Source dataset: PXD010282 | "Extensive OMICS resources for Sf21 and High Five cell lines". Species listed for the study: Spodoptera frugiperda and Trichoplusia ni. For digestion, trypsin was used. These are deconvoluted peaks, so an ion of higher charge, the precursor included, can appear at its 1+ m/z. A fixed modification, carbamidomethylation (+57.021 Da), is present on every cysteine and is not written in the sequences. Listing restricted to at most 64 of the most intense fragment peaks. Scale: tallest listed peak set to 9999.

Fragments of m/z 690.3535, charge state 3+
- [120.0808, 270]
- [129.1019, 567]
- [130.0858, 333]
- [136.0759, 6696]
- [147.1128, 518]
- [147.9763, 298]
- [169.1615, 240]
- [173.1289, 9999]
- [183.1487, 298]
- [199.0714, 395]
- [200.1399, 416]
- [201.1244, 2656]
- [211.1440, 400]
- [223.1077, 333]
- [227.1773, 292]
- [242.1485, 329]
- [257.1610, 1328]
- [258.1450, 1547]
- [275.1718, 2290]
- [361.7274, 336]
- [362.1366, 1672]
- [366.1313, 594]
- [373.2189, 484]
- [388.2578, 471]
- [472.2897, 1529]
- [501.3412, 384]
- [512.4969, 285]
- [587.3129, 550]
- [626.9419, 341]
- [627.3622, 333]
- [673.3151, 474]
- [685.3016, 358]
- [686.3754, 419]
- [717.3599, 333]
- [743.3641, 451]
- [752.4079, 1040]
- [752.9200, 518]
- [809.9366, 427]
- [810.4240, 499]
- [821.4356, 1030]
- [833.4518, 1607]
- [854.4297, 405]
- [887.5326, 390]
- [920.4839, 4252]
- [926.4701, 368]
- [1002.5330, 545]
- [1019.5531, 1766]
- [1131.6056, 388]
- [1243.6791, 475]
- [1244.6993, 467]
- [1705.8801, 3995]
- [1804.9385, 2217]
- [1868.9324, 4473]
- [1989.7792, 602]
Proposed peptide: SLYSDLM[+15.9949]IQDKEELIQK
Reliability: 99%
Modified residues: oxidation on M7
Formula: C90H149N21O32S
Calculated monoisotopic mass: 2068.0398 Da
Cleavages seen: 11 of 16
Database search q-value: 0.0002
Observed mass: 2068.039 Da
Explained peaks:
| m/z | ion |
|---|---|
| 173.1289 | a2 |
| 136.0759 | imm(Y) |
| 1868.9324 | y15 |
| 1705.8801 | y14 |
| 201.1244 | b2 |
| 275.1718 | y2 |
| 1804.9385 | y15-CH4SO |
| 258.1450 | y2-NH3 |
| 257.1610 | y2-H2O |
| 752.4079 | y12++ |
| 366.1313 | internal YSD |
| 129.1019 | y1-H2O |
| 1002.5330 | y8 |
| 147.1128 | y1 |
| 1243.6791 | y10 |
| 388.2578 | y3 |
| 809.9366 | y13++ |
| 887.5326 | y7 |
| 501.3412 | y4 |
| 926.4701 | y15-NH3++ |
| 130.0858 | y1-NH3 |
| 242.1485 | internal IQ |
| 227.1773 | internal LI |